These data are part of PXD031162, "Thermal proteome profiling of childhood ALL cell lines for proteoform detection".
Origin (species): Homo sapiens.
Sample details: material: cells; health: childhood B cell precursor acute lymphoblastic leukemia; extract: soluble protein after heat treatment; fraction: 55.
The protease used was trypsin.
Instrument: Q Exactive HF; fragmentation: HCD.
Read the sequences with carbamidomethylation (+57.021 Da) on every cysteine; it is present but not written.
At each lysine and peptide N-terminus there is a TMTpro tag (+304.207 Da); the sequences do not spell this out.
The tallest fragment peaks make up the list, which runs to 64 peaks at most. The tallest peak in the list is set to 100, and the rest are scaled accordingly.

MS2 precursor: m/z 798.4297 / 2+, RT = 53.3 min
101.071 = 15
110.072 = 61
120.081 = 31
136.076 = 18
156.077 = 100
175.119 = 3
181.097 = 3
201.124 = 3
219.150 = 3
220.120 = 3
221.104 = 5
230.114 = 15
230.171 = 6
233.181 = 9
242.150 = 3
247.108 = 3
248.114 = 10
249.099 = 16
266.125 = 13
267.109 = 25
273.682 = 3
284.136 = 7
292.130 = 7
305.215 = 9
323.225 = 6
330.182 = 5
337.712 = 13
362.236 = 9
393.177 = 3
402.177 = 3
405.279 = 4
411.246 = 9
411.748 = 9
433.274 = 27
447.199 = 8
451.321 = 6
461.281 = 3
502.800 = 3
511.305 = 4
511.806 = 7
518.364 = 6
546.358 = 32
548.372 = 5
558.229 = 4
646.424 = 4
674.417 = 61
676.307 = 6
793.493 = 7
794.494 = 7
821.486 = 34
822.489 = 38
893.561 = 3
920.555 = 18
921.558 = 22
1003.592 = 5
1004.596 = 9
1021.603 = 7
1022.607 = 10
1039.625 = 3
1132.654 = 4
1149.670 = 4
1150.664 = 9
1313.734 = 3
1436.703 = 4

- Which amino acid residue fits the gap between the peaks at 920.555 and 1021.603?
  gap=101.048; residue=threonine (T); residue mass=101.048

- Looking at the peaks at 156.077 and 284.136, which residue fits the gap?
  That is a gap of 128.059, so it matches glutamine (Q) (residue mass 128.059).

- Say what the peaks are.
  y1 at 156.077 | y2 at 284.136 | y3 at 447.199 | y5 at 676.307 | b1 at 362.236 | b2 at 433.274 | b3 at 546.358 | b4 at 674.417 | b5 at 821.486 | b6 at 920.555 | b7 at 1021.603 | b8 at 1149.670 | y2-H2O at 266.125 | y2-NH3 at 267.109 | y4-NH3 at 558.229 | b7-H2O at 1003.592 | a2 at 405.279 | a3 at 518.364 | a4 at 646.424 | a5 at 793.493 | internal-VT at 201.124 | internal-TQ at 230.114 | internal-IQ at 242.150 | internal-QY at 292.130 | internal-TQY at 393.177 | Imm-Q at 101.071 | Imm-H at 110.072 | Imm-F at 120.081 | Imm-Y at 136.076 | whole tag at 305.215 | a5 iso1 at 794.494

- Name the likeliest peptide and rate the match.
  GAIQFVTQYQH (0.99)